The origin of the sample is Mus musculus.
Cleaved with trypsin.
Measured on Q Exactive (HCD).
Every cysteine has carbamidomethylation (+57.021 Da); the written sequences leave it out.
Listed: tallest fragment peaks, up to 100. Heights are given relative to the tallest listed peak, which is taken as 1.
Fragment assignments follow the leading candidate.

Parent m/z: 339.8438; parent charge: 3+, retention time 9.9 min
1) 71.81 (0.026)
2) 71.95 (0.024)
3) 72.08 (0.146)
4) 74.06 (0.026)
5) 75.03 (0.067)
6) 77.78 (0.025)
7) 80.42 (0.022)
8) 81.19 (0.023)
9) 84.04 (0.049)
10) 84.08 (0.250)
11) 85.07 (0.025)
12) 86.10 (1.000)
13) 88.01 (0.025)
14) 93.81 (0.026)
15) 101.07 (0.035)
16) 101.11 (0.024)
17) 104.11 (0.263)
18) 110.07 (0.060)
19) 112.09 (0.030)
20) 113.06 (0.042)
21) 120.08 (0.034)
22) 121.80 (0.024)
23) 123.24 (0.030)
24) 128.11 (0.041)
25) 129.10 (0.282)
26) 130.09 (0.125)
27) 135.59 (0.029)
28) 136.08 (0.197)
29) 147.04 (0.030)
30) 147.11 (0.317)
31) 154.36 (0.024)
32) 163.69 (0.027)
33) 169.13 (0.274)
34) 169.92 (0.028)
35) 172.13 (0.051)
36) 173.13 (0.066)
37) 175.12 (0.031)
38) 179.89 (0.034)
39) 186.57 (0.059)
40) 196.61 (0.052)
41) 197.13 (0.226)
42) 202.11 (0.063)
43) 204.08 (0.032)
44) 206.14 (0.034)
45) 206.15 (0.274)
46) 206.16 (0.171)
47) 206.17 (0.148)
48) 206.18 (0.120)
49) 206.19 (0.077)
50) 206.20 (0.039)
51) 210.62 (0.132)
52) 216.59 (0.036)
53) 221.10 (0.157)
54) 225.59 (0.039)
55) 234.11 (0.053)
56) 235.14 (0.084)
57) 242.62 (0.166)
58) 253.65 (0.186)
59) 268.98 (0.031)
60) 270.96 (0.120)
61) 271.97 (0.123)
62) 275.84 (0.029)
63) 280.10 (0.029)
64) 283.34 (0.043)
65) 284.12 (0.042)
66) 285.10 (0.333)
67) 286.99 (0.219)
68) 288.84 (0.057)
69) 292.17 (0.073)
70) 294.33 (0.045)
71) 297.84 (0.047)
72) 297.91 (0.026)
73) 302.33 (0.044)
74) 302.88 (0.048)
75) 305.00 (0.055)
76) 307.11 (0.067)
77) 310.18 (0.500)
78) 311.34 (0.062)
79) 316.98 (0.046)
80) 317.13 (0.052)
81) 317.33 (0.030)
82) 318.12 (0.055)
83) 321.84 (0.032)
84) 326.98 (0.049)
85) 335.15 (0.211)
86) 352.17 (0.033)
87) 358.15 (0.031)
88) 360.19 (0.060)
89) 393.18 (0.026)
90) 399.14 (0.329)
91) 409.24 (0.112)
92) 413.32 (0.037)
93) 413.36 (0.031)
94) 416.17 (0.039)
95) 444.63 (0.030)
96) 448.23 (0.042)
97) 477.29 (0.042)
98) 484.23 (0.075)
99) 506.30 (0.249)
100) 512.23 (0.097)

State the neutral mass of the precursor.
Subtract 1.00728 from the m/z and multiply the result by 3: 1016.510 Da.

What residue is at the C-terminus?
Lysine, symbol K.

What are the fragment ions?
147.11 [y1 +K], 74.06 [y1²⁺], 310.18 [y2 +Y], 409.24 [y3 +V], 506.30 [y4 +P], 253.65 [y4²⁺], 285.10 [b2 +M(ox)H], 399.14 [b3 +N], 512.23 [b4 +I], 129.10 [y1-H2O], 130.09 [y1-NH3], 292.17 [y2-H2O], 221.10 [b2-CH4SO], 335.15 [b3-CH4SO], 448.23 [b4-CH4SO], 484.23 [a4], 360.19 [internal PVY], 72.08 [imm. V], 84.08 [imm. K-NH3], 86.10 [imm. L/I], 101.11 [imm. K], 110.07 [imm. H], 136.08 [imm. Y]

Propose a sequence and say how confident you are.
* M(ox)HNIPVYK, confident, 99%

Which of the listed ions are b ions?
b2, b3 and b4.

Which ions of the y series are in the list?
y1, y2, y3 and y4.

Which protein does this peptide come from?
Large ribosomal subunit protein mL49 (Mrpl49, Q9CQ40), residues 91 to 98.

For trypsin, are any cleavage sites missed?
None present.